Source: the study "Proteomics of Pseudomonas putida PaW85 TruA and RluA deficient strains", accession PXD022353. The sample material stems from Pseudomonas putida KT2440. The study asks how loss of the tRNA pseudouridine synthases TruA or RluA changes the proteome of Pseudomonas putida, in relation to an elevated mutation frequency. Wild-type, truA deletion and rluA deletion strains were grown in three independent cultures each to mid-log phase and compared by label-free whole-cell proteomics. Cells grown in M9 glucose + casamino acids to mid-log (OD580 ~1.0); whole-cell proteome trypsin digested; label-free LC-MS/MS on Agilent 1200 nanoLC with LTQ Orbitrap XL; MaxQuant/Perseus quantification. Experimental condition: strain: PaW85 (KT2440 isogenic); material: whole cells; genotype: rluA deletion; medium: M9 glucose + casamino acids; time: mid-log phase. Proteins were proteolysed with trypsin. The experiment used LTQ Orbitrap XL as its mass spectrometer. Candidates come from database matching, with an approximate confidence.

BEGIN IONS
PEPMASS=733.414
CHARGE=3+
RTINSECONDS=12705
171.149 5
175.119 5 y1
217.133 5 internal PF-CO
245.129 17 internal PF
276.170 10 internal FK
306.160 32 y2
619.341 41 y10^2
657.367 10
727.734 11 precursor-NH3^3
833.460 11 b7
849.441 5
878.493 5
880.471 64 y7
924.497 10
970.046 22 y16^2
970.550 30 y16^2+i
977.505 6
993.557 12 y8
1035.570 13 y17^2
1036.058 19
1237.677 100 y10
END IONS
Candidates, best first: {"KMALELFKPFIFGKLEMR": 0.90}
Modifications: none
Formula: C105H168N24O23S2
Calculated monoisotopic mass: 2197.2156 Da
Bond coverage: 8 of 17
Species: Pseudomonas putida
Observed mass: 2197.220 Da
Order not fixed by the main ion series: A3-F7, P9-F10, F12-E16